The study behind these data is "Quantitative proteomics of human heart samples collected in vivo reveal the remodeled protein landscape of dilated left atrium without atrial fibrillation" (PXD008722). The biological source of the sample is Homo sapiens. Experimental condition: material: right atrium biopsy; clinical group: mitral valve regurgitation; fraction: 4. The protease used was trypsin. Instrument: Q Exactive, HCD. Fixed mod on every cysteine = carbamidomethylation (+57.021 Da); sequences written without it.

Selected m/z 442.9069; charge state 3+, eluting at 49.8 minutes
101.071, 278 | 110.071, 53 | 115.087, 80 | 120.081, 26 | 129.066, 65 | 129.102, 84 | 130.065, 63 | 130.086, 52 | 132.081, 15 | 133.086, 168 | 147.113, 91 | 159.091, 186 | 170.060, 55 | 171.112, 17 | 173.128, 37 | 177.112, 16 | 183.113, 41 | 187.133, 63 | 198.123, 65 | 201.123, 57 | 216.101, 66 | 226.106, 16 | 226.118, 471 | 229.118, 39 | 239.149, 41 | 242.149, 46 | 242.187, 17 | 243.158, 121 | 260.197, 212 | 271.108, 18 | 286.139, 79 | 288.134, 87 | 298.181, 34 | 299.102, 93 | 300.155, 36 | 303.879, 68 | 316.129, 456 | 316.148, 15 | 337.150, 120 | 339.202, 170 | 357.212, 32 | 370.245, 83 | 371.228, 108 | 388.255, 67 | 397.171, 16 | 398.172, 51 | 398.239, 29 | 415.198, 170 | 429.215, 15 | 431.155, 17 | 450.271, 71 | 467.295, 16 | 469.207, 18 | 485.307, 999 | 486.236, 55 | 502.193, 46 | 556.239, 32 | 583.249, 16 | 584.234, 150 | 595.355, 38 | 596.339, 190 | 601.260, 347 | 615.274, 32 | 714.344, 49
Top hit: WEVADLQPQLK, probability 0.99
Precursor mass error: +0.7 ppm
Matched intensity: 73%
Backbone bonds with an ion: 9 of 10
Protein: Cytochrome b-c1 complex subunit 2, mitochondrial (UQCRC2, P22695)
Location: 149-159
Organism: Homo sapiens
Measured neutral mass: 1325.699 Da
Order taken from the database: W1-E2
Peak annotations: y1 147.113; y2 260.197; y3 388.255; y4 485.307; y4++ 243.158; b2 316.129; b3 415.198; b4 486.236; b5 601.260; b6 714.344; y1-H2O 129.102; y1-NH3 130.086; y2-H2O 242.187; y3-H2O 370.245; y3-NH3 371.228; y4-H2O 467.295; y5-NH3 596.339; b5-H2O 583.249; a2 288.134; VA internal 171.112; QP-CO internal 198.123; EV-CO internal 201.123; QP internal 226.118; EV internal 229.118; LQ internal 242.149; VAD internal 286.139; EVA internal 300.155; LQP internal 339.202; immonium Q 101.071; immonium W 159.091